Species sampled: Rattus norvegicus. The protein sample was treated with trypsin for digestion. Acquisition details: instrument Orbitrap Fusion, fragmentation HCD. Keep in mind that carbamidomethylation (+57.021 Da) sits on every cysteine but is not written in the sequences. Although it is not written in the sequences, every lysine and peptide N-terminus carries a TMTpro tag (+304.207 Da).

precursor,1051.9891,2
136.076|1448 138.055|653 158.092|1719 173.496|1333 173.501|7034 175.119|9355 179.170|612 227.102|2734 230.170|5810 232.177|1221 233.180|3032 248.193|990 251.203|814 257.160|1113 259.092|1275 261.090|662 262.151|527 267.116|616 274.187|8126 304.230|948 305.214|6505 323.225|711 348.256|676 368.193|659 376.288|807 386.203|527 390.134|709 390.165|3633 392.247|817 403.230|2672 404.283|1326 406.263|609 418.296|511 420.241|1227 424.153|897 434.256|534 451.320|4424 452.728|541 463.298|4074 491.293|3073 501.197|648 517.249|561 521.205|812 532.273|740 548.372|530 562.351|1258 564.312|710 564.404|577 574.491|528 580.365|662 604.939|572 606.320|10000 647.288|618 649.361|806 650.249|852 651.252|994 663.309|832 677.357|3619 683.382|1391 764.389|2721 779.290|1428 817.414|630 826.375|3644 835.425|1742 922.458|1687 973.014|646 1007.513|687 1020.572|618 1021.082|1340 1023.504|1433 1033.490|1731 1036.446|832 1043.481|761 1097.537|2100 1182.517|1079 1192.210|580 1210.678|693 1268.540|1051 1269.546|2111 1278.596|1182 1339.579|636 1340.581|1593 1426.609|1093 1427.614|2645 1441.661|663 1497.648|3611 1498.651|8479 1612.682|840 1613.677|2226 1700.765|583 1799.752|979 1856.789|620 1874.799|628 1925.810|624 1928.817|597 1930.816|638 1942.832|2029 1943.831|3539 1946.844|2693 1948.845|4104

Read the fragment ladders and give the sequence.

The precursor's neutral mass is 2101.964 Da, given m/z 1051.9891 and charge 2+.

y series (read from the C-terminus; start 19.018, water plus a proton):
y1 175.119: +156.101 = R
y2 274.187: +99.068 = V
y3 403.230: +129.043 = E
y4 532.273: +129.043 = E
y5 663.309: +131.036 = M
y6 826.375: +163.066 = Y
y ion 1268.540: +442.165 = an open gap
y ion 1339.579: +71.039 = A
y ion 1426.609: +87.030 = S
y ion 1497.648: +71.039 = A
y ion 1612.682: +115.034 = D
The whole peptide (MH+) lies 490.29 above the last y ion, matching W with the terminal +304.21

b series from the N-terminal end, starting value H+ (1.007):
b1 491.293: +490.286 = W with the terminal +304.21
b2 606.320: +115.027 = D
b3 677.357: +71.037 = A
b4 764.389: +87.032 = S
b5 835.425: +71.036 = A
b6 922.458: +87.033 = S

Between the cleavages of b 922.458 and y 826.375, by the precursor mass: 355.15 = an open gap

That gives WDASAS<gap 355.15>YMEEVR; these steps do not settle the rest.

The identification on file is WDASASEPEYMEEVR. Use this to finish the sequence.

Gap 355.15 -> EPE (355.138)
Its calculated mass is 2101.959 Da, and the precursor gives 2101.964.

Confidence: confident
Assigned peaks:
ion	m/z
Y immonium	136.076
y(1)-17	158.092
y(1)	175.119
y(2)-17	257.160
y(2)	274.187
tag ion	305.214
y(3)-17	386.203
internal MEE	390.134
internal PEY	390.165
y(3)	403.230
internal EYM	424.153
a(1)	463.298
b(1)	491.293
internal PEYM	521.205
y(4)	532.273
b(2)	606.320
a(3)	649.361
internal PEYME	650.249
y(5)	663.309
b(3)	677.357
b(4)	764.389
internal PEYMEE	779.290
b(5)-18	817.414
y(6)	826.375
b(5)	835.425
b(6)	922.458
b(7)-18	1033.490
prec-17^2+	1043.481
y(10)	1268.540
y(11)	1339.579
y(12)	1426.609
y(13)	1497.648
y(14)	1612.682